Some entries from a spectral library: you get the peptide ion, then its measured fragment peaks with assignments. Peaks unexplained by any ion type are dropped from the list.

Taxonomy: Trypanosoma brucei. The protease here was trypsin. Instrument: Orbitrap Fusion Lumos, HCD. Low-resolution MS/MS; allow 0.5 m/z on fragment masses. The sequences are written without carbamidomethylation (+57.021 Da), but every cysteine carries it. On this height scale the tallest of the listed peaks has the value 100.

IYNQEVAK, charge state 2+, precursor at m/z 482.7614
129.14;25% (y1-H2O+)
136.14;100% (imm. Y)
147.14;17% (y1+)
218.21;20% (y2+)
249.20;55% (a2+)
277.17;10% (b2+)
317.24;20% (y3+)
428.30;9% (y4-H2O+)
446.31;19% (y4+)
574.38;10% (y5+)
671.42;11% (y6-NH3+)
688.45;52% (y6+)
689.41;22% (y6+ iso1)
851.54;36% (y7+)
852.54;20% (y7+ iso1)
Match confidence: 0.99

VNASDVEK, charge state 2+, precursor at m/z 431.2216
129.13;66% (y1-H2O+)
147.13;74% (y1+)
186.09;65% (a2+)
197.12;63% (b2-NH3+)
214.11;71% (b2+)
258.17;100% (y2-H2O+)
276.21;93% (y2+)
375.30;69% (y3+)
490.31;46% (y4+)
577.33;64% (y5+)
648.39;76% (y6+)
745.39;62% (y7-NH3+)
762.43;78% (y7+)
763.42;25% (y7+ iso1)
Match confidence: 0.99